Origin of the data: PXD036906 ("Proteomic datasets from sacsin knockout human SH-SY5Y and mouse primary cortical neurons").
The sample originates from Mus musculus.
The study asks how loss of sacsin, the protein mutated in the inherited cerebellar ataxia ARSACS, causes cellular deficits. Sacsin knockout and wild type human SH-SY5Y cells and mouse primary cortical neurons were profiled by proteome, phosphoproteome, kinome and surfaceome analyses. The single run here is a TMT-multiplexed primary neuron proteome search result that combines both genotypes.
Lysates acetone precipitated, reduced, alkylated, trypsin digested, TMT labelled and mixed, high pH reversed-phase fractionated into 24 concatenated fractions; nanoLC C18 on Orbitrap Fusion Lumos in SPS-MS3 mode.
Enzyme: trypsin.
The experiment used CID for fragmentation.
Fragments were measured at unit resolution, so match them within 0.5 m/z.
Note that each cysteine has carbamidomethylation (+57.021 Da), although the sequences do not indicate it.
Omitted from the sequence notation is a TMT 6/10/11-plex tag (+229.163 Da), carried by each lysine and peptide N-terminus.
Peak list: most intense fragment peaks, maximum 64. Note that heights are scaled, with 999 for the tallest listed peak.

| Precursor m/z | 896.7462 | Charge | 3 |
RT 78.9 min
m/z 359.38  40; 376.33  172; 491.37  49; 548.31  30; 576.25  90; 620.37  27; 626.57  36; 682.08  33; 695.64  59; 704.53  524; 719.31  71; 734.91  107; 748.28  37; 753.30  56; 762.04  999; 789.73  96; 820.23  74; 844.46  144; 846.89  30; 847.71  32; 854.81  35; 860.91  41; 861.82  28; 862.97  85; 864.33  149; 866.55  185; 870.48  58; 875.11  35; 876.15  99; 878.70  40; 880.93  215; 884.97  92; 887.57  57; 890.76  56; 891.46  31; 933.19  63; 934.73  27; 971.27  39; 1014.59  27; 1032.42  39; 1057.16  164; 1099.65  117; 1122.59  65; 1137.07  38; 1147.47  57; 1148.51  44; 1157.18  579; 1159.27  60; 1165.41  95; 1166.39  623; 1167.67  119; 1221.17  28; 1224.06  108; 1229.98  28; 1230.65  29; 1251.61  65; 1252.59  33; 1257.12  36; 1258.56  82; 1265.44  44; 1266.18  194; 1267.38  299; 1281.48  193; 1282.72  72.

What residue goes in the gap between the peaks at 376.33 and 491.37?
With a residue mass of 115.03, aspartate (D) matches the gap of 115.04.

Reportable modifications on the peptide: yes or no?
None to report.

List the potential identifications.
1. EGCPFCADDRPCFVQEDK - high, 99%

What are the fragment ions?
y1: 376.33
y2: 491.37
a3: 548.31
b3: 576.25
y3: 620.37
y9++: 704.53
b10++: 719.31
y4: 748.28
y10++: 762.04
b5: 820.23
y12++: 854.81
y15++: 1057.16
b16++: 1099.65
y16++: 1137.07
b17++: 1157.18
y17++: 1165.41
b8: 1166.39
y8: 1251.61
y8 M+1: 1252.59
b9: 1281.48